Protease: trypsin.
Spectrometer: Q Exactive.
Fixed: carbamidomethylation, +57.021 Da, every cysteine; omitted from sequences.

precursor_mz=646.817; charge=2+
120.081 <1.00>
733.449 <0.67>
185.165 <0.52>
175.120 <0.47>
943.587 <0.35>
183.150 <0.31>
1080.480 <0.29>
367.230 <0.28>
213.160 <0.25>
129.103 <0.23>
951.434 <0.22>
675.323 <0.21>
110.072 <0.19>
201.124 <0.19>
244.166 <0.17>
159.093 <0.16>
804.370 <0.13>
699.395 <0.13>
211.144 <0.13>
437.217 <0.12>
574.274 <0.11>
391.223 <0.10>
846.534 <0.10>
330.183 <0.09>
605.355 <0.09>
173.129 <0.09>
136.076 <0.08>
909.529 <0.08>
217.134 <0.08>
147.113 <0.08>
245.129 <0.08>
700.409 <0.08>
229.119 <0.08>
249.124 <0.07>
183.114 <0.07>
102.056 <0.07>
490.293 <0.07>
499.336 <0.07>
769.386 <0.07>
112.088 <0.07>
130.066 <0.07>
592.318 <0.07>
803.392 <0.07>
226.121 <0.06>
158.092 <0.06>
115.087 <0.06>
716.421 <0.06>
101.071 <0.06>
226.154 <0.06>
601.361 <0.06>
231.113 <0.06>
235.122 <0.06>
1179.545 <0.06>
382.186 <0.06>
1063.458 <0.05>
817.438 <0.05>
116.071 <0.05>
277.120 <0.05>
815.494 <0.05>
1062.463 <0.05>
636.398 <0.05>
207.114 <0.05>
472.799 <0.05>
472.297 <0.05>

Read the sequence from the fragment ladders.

Precursor m/z = 646.817, charge = 2+, neutral mass = 1291.619 Da.

y ladder from the C-terminus, baseline water + proton = 19.018:
y1 175.120: +156.102 = R
y3 437.217: +262.097 = maybe D + F, or M + M; order not shown
y4 574.274: +137.057 = H
y5 675.323: +101.049 = T
y6 804.370: +129.047 = E
y7 951.434: +147.064 = F
y8 1080.480: +129.046 = E
y9 1179.545: +99.065 = V
Subtract the last y ion from the whole peptide (MH+): 113.08 = L/I

Result: LVEFETH<gap 262.097>R, incomplete where a mass is shown. Each L may be isoleucine.

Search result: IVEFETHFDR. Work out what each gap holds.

262.097 = FD (calculated 262.095)
Whole peptide: calculated 1291.620 Da, measured 1291.619.

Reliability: 99%
Peak annotations: 120.081 [immonium F]; 185.165 [a2]; 175.120 [y1]; 1080.480 [y8]; 213.160 [b2]; 951.434 [y7]; 675.323 [y5]; 110.072 [immonium H]; 201.124 [internal-VE-CO]; 804.370 [y6]; 437.217 [y3]; 574.274 [y4]; 229.119 [internal-VE]; 249.124 [internal-EF-CO]; 102.056 [immonium E]; 112.088 [immonium R-NH3]; 158.092 [y1-NH3]; 1179.545 [y9]; 1063.458 [y8-NH3]; 277.120 [internal-EF]; 1062.463 [y8-H2O]